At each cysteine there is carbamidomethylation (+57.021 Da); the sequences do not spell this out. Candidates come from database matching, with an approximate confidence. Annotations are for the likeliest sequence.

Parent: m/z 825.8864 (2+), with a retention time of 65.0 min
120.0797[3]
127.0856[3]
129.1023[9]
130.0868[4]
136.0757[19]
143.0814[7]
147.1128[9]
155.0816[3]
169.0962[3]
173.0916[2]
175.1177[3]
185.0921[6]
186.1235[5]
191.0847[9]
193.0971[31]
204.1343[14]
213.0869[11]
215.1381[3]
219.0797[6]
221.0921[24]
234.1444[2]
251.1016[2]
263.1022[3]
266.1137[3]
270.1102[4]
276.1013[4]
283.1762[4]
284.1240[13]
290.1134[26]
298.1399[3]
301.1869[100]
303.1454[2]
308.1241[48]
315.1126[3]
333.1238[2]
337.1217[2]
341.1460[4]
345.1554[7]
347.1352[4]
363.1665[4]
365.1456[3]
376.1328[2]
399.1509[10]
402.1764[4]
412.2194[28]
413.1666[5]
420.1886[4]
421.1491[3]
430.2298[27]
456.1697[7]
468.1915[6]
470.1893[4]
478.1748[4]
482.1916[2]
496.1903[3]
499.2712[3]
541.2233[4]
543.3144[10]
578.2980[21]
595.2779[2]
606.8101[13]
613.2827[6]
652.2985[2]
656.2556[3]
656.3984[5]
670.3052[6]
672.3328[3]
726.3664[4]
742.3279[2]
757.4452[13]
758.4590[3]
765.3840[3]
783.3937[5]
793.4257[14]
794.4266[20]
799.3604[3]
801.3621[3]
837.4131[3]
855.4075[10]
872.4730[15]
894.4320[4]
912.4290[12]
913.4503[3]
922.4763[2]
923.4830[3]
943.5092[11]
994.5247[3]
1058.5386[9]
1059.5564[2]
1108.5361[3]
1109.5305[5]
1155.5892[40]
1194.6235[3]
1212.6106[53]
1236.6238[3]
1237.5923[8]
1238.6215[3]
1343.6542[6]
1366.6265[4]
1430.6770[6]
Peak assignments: 127.0856 internal GP-CO, 129.1023 y1-H2O, 130.0868 y1-NH3, 136.0757 imm(Y), 147.1128 y1, 155.0816 internal GP, 185.0921 internal PD-CO, 186.1235 y2-H2O, 191.0847 internal SM-CO, 193.0971 a2, 204.1343 y2, 213.0869 internal PD, 215.1381 internal TL, 219.0797 internal SM, 221.0921 b2, 251.1016 internal YS, 270.1102 internal GPD, 276.1013 internal SMG, 283.1762 y3-H2O, 284.1240 internal PDA, 290.1134 b3-H2O, 301.1869 y3, 308.1241 b3, 341.1460 internal GPDA, 399.1509 internal PDAD, 412.2194 y4-H2O, 430.2298 y4, 468.1915 a5, 478.1748 b5-H2O, 496.1903 b5, 543.3144 y5, 578.2980 y11++, 606.8101 y12++, 613.2827 internal PDADTL, 656.3984 y6, 672.3328 y13++, 757.4452 y7, 872.4730 y8, 943.5092 y9, 1058.5386 y10, 1155.5892 y11, 1212.6106 y12, 1343.6542 y13, 1430.6770 y14
Best candidate: GYSMGPDADTLIEPGK [99%]
Monoisotopic mass: 1649.7607 Da; Error: -1.5 ppm; Backbone bonds with an ion: 14 of 15; Precursor neutral mass: 1649.758 Da; Stretches of unproven order: G1-Y2

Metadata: Sample source (organism): Methylocystis hydrogenophila. Sample conditions: strain: SC2; material: cells. For digestion, trypsin was used. Instrument: Q Exactive.